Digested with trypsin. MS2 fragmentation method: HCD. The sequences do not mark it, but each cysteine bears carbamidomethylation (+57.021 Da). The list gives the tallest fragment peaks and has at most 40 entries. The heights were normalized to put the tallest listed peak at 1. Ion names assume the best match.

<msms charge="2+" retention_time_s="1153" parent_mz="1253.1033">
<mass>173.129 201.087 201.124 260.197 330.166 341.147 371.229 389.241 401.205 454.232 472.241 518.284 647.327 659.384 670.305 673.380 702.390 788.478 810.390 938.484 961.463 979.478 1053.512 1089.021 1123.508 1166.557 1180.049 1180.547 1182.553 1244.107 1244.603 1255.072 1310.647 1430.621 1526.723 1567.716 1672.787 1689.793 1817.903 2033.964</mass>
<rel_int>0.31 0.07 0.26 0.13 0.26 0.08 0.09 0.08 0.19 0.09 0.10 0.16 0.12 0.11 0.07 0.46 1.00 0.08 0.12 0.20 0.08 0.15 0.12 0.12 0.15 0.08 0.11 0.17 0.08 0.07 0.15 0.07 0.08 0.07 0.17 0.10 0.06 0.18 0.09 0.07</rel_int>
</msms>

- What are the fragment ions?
  173.129 -> a2; 201.124 -> b2; 330.166 -> b3; 938.484 -> y7; 401.205 -> b4; 1689.793 -> y13; 1526.723 -> y12; 1180.547 -> b20^2 M+1; 518.284 -> y4; 979.478 -> b9; 1123.508 -> b19^2; 1244.603 -> p-18^2 M+1; 260.197 -> y2; 1053.512 -> y8; 647.327 -> y5; 810.390 -> y6; 1180.049 -> b20^2; 472.241 -> b5; 1567.716 -> b14; 371.229 -> y3-18; 454.232 -> b5-18; 1817.903 -> y14; 1310.647 -> y10; 1182.553 -> y9; 961.463 -> b9-18; 389.241 -> y3; 201.087 -> int. EA; 670.305 -> b7-18; 2033.964 -> y16; 1244.107 -> p-18^2

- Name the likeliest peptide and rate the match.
  SLEAASEKYSEKEDKYEEEIK
Match confidence: 99%

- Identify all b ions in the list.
  b2, b3, b4, b5, b9, b14, b19 and b20.

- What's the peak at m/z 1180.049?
  The peak at m/z 1180.049 is the ion b20^2, which here means the first 20 residues (SLEAASEKYSEKEDKYEEEI), charge 2+.